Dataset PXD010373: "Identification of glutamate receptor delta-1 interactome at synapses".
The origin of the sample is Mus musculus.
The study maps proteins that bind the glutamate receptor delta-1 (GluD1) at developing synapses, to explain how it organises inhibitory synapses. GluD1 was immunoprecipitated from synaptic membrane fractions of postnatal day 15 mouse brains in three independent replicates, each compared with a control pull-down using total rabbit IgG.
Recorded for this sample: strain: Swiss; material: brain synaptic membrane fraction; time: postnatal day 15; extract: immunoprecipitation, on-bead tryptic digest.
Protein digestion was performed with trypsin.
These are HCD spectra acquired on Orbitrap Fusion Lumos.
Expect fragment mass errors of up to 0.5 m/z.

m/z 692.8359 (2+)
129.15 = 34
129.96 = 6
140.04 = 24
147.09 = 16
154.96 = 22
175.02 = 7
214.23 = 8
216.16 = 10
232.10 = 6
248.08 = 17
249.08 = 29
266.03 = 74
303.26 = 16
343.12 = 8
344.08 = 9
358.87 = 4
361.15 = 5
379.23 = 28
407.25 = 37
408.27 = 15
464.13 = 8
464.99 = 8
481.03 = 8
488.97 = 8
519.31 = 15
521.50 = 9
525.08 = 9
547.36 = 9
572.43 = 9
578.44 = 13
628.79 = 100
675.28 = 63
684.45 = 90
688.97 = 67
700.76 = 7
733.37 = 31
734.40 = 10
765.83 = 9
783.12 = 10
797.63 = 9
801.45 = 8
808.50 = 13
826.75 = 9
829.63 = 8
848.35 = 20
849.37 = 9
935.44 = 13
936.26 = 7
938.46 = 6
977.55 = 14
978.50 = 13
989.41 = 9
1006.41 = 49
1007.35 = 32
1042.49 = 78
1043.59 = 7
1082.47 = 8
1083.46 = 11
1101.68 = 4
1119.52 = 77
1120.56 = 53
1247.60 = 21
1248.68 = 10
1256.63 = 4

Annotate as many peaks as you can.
{"y1": 147.09, "y2": 303.26, "y6": 733.37, "y7": 848.35, "y8": 935.44, "y9": 1006.41, "y10": 1119.52, "y11": 1247.60, "b2": 266.03, "b3": 379.23, "b10": 1082.47, "y1-H2O": 129.15, "y9-NH3": 989.41, "b2-H2O": 248.08, "b2-NH3": 249.08, "b3-H2O": 361.15, "b5-H2O": 519.31, "y6 iso1": 734.40, "y7 iso1": 849.37, "y8 iso1": 936.26, "y9 iso1": 1007.35, "y10 iso1": 1120.56, "y11 iso1": 1248.68}

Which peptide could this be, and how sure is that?
HQIASDMPSDRK
Match probability: 99%

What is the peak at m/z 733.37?
Ion: y6. m/z: 733.37. Corresponds to the last 6 residues (MPSDRK), charge 1+.

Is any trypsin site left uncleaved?
It contains 1, located after R11.

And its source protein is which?
Regulating synaptic membrane exocytosis protein 2 (Rims2, Q9EQZ7), residues 263 to 274.